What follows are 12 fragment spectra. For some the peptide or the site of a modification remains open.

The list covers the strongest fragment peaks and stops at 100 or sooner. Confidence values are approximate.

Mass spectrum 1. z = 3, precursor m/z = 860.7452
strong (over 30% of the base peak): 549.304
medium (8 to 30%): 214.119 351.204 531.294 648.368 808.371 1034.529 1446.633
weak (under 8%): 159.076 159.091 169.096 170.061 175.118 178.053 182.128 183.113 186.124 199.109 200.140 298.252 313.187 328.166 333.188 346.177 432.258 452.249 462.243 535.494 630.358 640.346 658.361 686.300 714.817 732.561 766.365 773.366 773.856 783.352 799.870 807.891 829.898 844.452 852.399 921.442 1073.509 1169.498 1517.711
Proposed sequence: TSVFHEFSHSETGVLLC(cam)TDVASR with an M+1 precursor
Conf.: 90%
Runners-up: -
Chemical formula: C111H171N31O38S
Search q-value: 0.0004
From protein: ATP-dependent DNA helicase DDX31 (Ddx31, Q6NZQ2)
Peak annotations:
* 175.118 = y1
* 333.188 = y3
* 432.258 = y4
* 686.300 = b12-H2O^2
* 714.817 = b13-H2O^2
* 773.366 = b14^2
* 808.371 = y7
* 829.898 = b15^2
* 921.442 = y8
* 1034.529 = y9
* 1446.633 = b13

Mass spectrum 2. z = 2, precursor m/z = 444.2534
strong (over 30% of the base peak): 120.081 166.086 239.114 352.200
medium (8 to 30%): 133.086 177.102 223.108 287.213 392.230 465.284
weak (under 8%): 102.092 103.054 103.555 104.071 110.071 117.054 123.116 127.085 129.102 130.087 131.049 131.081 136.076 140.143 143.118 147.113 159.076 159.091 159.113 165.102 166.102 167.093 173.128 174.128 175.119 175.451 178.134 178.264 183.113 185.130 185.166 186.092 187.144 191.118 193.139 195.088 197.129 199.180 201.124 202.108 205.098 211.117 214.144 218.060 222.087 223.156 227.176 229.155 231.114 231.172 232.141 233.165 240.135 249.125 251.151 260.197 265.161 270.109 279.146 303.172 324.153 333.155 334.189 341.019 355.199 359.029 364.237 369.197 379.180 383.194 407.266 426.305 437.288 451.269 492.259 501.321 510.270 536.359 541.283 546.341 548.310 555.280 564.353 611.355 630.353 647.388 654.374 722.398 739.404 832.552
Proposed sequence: THLLVTGF
Conf.: 99%
Runners-up: -
Chemical formula: C42H66N10O11
Error: +1.1 ppm
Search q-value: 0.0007
From protein: Periodic tryptophan protein 2 homolog (Pwp2, Q8BU03)
Peak annotations:
* 110.071 = Imm-H
* 120.081 = Imm-F
* 131.081 = internal TG-CO
* 159.076 = internal TG
* 166.086 = y1
* 173.128 = internal VT-CO
* 183.113 = internal VT-H2O
* 199.180 = internal LL-CO
* 201.124 = internal VT
* 205.098 = y2-H2O
* 211.117 = a2
* 223.108 = y2
* 223.156 = internal HL-CO
* 227.176 = internal LL
* 239.114 = b2
* 251.151 = internal HL
* 324.153 = y3
* 334.189 = b3-H2O
* 352.200 = b3
* 364.237 = internal HLL
* 437.288 = a4
* 465.284 = b4
* 536.359 = a5
* 546.341 = b5-H2O
* 564.353 = b5
* 647.388 = b6-H2O

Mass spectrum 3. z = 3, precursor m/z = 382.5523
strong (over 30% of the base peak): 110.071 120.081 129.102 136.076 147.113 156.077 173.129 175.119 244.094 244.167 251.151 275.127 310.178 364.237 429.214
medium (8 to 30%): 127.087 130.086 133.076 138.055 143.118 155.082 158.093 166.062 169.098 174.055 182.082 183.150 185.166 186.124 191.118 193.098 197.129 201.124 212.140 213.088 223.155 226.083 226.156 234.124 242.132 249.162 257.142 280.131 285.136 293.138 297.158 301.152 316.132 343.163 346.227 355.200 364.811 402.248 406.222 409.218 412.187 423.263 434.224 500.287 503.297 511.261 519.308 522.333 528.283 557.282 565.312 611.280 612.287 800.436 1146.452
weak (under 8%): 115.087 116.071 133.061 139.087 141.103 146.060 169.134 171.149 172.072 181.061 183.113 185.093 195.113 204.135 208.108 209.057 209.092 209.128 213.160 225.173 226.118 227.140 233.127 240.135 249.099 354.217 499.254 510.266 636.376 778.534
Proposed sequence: GKDQVVILHH
Conf.: 99%
Runners-up: -
Chemical formula: C51H84N16O14
Error: -0.2 ppm
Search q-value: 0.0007
From protein: RNA cytidine acetyltransferase (Nat10, Q8K224)
Peak annotations:
* 110.071 = Imm-H
* 156.077 = y1
* 169.098 = b2-NH3
* 186.124 = b2
* 275.127 = y2-H2O
* 293.138 = y2
* 301.152 = b3
* 343.163 = internal DQV
* 364.237 = internal ILH
* 406.222 = y3
* 412.187 = b4-NH3
* 423.263 = y7^2
* 429.214 = b4
* 500.287 = a5
* 510.266 = b5-H2O
* 511.261 = b5-NH3
* 519.308 = y4
* 528.283 = b5

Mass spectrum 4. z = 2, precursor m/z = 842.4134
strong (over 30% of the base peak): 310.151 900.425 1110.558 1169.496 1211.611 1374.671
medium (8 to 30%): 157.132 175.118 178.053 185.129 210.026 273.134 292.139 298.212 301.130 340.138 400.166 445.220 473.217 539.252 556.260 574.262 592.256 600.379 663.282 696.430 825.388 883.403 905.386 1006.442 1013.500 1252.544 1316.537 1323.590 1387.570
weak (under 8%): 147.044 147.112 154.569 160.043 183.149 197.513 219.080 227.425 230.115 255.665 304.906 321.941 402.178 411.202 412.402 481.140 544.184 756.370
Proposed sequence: TAHYTPLPC(cam)GS(fo)NPLK
Conf.: 80%
Runners-up: none of these, 20%
Peak annotations:
* 147.112 = y1
* 273.134 = internal HY-CO
* 292.139 = b3-H2O
* 301.130 = internal HY
* 310.151 = b3
* 402.178 = internal HYT
* 445.220 = a4
* 473.217 = b4
* 544.184 = internal PC(cam)GS(fo)N
* 574.262 = b5
* 756.370 = y13^2
* 883.403 = y8-NH3
* 900.425 = y8
* 1013.500 = y9
* 1110.558 = y10
* 1211.611 = y11
* 1374.671 = y12

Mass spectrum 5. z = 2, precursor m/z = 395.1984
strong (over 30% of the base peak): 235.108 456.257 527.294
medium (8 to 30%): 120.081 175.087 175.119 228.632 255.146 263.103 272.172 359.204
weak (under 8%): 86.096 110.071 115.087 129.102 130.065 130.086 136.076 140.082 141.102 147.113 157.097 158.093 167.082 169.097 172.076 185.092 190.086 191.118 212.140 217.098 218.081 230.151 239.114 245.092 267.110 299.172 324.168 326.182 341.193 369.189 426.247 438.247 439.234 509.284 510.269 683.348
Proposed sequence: SASSPSPR with an M+1 precursor
Conf.: 95%
Runners-up: -
Chemical formula: C31H53N11O13
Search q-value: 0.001
From protein: E3 ubiquitin-protein ligase TRIP12 (Trip12, G5E870)
Peak annotations:
* 158.093 = y1-NH3
* 175.119 = y1
* 228.632 = y4^2
* 255.146 = y2-NH3
* 272.172 = y2
* 341.193 = y3-H2O
* 359.204 = y3
* 438.247 = y4-H2O
* 439.234 = y4-NH3
* 456.257 = y4
* 683.348 = y7-H2O

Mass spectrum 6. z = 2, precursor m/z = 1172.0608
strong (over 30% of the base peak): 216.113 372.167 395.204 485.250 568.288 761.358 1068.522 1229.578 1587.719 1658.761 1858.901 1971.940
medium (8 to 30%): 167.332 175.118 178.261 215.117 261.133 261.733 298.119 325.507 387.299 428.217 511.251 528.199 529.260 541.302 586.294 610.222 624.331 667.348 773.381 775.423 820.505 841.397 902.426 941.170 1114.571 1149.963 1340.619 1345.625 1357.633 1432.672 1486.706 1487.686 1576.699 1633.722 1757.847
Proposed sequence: (cam)-WQLTVATEQPELEGPPDGYR
Conf.: 75%
Runners-up: none of these, 25%
Peak annotations:
* 175.118 = y1
* 216.113 = a1
* 372.167 = b2
* 395.204 = y3
* 485.250 = b3
* 568.288 = b4-H2O
* 586.294 = b4
* 667.348 = b5-H2O
* 761.358 = y7
* 1114.571 = b9
* 1229.578 = y11
* 1340.619 = y12-NH3
* 1357.633 = y12
* 1486.706 = y13
* 1587.719 = y14
* 1658.761 = y15
* 1757.847 = y16
* 1858.901 = y17
* 1971.940 = y18

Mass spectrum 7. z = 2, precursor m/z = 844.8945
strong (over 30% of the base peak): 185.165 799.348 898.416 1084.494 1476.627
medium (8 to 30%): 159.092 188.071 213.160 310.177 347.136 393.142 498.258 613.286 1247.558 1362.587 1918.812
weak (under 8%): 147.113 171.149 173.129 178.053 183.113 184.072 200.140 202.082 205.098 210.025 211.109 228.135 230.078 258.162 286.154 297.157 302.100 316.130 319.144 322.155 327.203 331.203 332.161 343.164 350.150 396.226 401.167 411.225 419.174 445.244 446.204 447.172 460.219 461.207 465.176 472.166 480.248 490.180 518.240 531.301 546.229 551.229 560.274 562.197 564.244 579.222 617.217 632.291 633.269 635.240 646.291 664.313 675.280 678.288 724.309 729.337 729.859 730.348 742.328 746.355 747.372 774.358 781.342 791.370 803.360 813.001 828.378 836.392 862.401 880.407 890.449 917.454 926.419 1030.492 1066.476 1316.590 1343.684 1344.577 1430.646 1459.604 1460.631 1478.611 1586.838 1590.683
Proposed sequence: VLNS(fo)YWVGEDSTYK
Conf.: 90%
Runners-up: -
Chemical formula: C77H109N17O26
Error: +0.9 ppm
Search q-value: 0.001
From protein: Large ribosomal subunit protein eL15 (Rpl15, Q9CZM2)
Peak annotations:
* 147.113 = y1
* 159.092 = Imm-W
* 185.165 = a2
* 200.140 = internal LN-CO
* 202.082 = internal NS(fo)-CO
* 213.160 = b2
* 228.135 = internal LN
* 230.078 = internal NS(fo)
* 258.162 = internal WV-CO
* 286.154 = internal WV
* 302.100 = internal GED
* 310.177 = y2
* 322.155 = internal YW-CO
* 327.203 = b3
* 343.164 = internal LNS(fo)
* 350.150 = internal YW
* 393.142 = internal NS(fo)Y
* 401.167 = internal VGED
* 411.225 = y3
* 465.176 = internal S(fo)YW
* 480.248 = y4-H2O
* 498.258 = y4
* 564.244 = internal S(fo)YWV
* 579.222 = internal NS(fo)YW
* 613.286 = y5
* 724.309 = y6-H2O
* 742.328 = y6
* 781.342 = y7-H2O
* 791.370 = b6
* 799.348 = y7
* 836.392 = precursor-NH3^2
* 880.407 = y8-H2O
* 890.449 = b7
* 898.416 = y8
* 1066.476 = y9-H2O
* 1084.494 = y9
* 1247.558 = y10
* 1344.577 = y11-H2O
* 1362.587 = y11
* 1459.604 = y12-NH3
* 1476.627 = y12

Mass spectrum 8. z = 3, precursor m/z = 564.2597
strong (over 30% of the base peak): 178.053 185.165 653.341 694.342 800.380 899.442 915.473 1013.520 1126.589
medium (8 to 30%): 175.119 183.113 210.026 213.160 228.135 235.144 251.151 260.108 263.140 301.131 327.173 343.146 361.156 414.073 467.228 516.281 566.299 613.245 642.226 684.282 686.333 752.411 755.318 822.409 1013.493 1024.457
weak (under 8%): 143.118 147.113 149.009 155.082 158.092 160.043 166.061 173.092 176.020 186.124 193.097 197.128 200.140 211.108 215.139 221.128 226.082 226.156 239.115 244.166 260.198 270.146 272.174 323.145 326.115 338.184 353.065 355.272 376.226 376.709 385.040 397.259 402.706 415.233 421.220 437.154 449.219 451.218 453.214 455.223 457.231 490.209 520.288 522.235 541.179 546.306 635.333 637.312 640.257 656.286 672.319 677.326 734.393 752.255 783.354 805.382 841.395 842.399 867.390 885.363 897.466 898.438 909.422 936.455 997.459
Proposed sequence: IHSDC(cam)AANQQVT(fo)YR
Conf.: 90%
Runners-up: -
Chemical formula: C69H107N23O25S
Error: +2.6 ppm
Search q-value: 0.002
From protein: Desmoglein-1 (DSG1, Q02413)
Peak annotations:
* 158.092 = y1-NH3
* 175.119 = y1
* 251.151 = b2
* 338.184 = b3
* 402.706 = y6-H2O^2
* 449.219 = y3-H2O
* 453.214 = b4
* 467.228 = y3
* 490.209 = b9-H2O^2
* 566.299 = y4
* 613.245 = b5
* 656.286 = a6
* 677.326 = y5-NH3
* 684.282 = b6
* 694.342 = y5
* 755.318 = b7
* 805.382 = y6-NH3
* 822.409 = y6
* 936.455 = y7

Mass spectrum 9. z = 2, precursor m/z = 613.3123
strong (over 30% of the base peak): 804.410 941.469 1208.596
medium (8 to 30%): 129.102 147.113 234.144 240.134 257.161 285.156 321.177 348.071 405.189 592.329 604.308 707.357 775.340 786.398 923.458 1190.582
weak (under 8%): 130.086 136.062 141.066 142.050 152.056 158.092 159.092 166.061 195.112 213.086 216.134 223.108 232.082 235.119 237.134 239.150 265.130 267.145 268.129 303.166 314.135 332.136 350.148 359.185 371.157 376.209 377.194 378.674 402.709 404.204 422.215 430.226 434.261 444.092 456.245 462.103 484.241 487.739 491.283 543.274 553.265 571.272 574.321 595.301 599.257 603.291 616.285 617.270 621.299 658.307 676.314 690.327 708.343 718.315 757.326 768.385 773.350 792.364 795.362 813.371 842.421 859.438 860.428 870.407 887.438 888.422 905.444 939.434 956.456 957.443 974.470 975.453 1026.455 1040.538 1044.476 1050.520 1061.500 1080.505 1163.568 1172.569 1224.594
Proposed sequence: unidentified

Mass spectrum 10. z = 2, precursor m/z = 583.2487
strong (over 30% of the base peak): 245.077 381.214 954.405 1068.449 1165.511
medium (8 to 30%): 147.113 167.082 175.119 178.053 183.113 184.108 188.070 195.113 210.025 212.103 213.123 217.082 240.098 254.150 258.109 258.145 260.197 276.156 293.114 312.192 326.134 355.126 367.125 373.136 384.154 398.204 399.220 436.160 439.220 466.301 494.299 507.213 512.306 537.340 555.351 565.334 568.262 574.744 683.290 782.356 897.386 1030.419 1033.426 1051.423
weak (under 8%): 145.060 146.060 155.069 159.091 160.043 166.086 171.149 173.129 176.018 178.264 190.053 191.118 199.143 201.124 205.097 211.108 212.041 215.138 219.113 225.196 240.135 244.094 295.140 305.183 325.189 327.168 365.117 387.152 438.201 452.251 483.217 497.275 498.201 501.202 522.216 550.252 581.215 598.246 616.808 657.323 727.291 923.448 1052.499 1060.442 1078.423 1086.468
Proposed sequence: PNGDVDEYEK
Conf.: 90%
Runners-up: -
Chemical formula: C49H72N12O21
Error: -9.1 ppm
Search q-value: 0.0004
From protein: ATP-dependent RNA helicase DDX50 (Ddx50, Q99MJ9)
Peak annotations:
* 147.113 = y1
* 184.108 = a2
* 212.103 = b2
* 258.145 = y2-H2O
* 276.156 = y2
* 367.125 = b4-NH3
* 384.154 = b4
* 387.152 = internal GDVD
* 439.220 = y3
* 483.217 = b5
* 550.252 = y4-H2O
* 568.262 = y4
* 574.744 = precursor-NH3^2
* 581.215 = b6-NH3
* 598.246 = b6
* 683.290 = y5
* 727.291 = b7
* 782.356 = y6
* 897.386 = y7
* 954.405 = y8
* 1051.423 = y9-NH3
* 1068.449 = y9

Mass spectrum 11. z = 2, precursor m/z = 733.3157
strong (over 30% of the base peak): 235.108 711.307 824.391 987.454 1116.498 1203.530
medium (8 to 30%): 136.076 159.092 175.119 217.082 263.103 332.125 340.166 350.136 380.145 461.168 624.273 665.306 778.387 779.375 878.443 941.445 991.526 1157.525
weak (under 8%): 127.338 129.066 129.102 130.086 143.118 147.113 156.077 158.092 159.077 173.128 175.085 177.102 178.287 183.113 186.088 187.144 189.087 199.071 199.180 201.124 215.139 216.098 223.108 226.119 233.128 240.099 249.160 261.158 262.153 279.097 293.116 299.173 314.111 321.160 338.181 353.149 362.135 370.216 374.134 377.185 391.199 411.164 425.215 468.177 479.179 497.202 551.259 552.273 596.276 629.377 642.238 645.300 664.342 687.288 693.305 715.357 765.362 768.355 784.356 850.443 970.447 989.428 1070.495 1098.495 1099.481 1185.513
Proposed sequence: DFSEYLS(fo)GNSYR
Conf.: 60%
Runners-up: DFSEYLSGNS(fo)YR, 15%; none of these, 25%
Peak annotations (first sequence):
* 136.076 = Imm-Y
* 158.092 = y1-NH3
* 175.119 = y1
* 189.087 = internal SE-CO
* 199.071 = internal SE-H2O
* 217.082 = internal SE
* 235.108 = a2
* 263.103 = b2
* 293.116 = internal EY
* 332.125 = b3-H2O
* 338.181 = y2
* 350.136 = b3
* 362.135 = internal SEY-H2O
* 380.145 = internal SEY
* 425.215 = y3
* 461.168 = b4-H2O
* 479.179 = b4
* 596.276 = y5
* 642.238 = b5
* 711.307 = y6
* 824.391 = y7
* 987.454 = y8
* 1098.495 = y9-H2O
* 1116.498 = y9
* 1185.513 = y10-H2O
* 1203.530 = y10

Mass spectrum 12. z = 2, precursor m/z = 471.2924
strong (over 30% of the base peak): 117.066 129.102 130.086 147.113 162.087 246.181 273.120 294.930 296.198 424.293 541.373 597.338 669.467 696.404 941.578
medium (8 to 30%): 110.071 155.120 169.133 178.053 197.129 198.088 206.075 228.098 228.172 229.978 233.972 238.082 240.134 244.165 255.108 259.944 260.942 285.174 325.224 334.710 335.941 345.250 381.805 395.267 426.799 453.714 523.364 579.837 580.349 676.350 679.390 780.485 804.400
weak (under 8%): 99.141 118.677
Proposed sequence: (cam)-SQKPVVVK
Conf.: 75%
Runners-up: none of these, 25%
Peak annotations:
* 117.066 = a1
* 129.102 = y1-H2O
* 130.086 = y1-NH3
* 147.113 = y1
* 169.133 = internal PV-CO
* 197.129 = internal PV
* 228.172 = y2-H2O
* 246.181 = y2
* 255.108 = b2-H2O
* 273.120 = b2
* 296.198 = internal PVV
* 325.224 = internal KPV
* 345.250 = y3
* 395.267 = internal PVVV
* 424.293 = internal KPVV
* 541.373 = y5
* 597.338 = b5
* 669.467 = y6
* 696.404 = b6
* 941.578 = precursor

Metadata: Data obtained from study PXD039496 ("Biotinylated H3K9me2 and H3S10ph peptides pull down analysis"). Organism of origin: Mus musculus. Cleavage enzyme: trypsin. Measurements were performed with Orbitrap Fusion Lumos as the instrument. Note that fragments of known charge are reported as if singly charged.